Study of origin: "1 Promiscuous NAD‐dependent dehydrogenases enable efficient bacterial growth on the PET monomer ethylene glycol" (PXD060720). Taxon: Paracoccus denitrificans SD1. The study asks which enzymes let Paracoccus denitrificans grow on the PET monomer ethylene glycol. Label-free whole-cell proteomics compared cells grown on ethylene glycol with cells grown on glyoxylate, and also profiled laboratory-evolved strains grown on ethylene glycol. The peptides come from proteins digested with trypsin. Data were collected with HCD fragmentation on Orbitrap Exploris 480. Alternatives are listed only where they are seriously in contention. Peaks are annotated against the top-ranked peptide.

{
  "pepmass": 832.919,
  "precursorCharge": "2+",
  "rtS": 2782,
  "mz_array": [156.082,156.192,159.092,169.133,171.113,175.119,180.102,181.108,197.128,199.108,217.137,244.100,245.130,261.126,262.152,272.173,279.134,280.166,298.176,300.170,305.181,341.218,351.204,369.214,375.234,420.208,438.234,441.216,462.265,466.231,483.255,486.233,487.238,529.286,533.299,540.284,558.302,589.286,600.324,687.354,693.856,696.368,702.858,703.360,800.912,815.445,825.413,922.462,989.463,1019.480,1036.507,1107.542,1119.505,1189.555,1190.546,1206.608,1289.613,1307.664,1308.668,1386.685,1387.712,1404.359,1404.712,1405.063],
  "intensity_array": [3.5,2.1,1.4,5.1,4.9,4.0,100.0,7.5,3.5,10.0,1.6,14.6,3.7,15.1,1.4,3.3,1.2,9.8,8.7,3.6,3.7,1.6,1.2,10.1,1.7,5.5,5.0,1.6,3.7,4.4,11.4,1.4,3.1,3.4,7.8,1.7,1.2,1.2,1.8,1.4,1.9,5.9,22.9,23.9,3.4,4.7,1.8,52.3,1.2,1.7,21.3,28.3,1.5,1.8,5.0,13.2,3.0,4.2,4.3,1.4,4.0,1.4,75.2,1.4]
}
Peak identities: [(175.119, "y1 +R"), (262.152, "y2 +S"), (375.234, "y3 +L"), (462.265, "y4 +S"), (533.299, "y5 +A"), (696.368, "y6 +Y"), (825.413, "y7 +E"), (922.462, "y8 +P"), (1036.507, "y9 +N"), (1107.542, "y10 +A"), (1206.608, "y11 +V"), (1307.664, "y12 +T"), (1404.712, "y13 +P"), (702.858, "y13++"), (261.126, "b2 +LM(ox)"), (558.302, "b5 +PTV"), (1019.480, "y9-NH3"), (693.856, "y13-H2O++"), (197.128, "b2-CH4SO"), (441.216, "b4-H2O"), (540.284, "b5-H2O"), (171.113, "internal VA"), (199.108, "internal PT"), (280.166, "internal PTV-H2O"), (298.176, "internal PTV"), (369.214, "internal PTVA"), (483.255, "internal PTVAN"), (703.360, "y13++ 13C"), (1308.668, "y12 13C")]
Candidate: LM(ox)PTVANPEYASLSR (prob. 99%)
Mods: oxidation on M2
Elemental formula: C72H117N19O24S
Calculated mass: 1663.8240 Da
Intensity explained: 63%
Bonds covered: 13 of 14
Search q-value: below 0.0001
From protein: Uracil-xanthine permease (Pden_3917, A1B8Y9)
Position in protein: 200-214
Organism: Paracoccus denitrificans
Precursor neutral mass: 1663.823 Da
Residues whose order the peaks leave open: L1-M2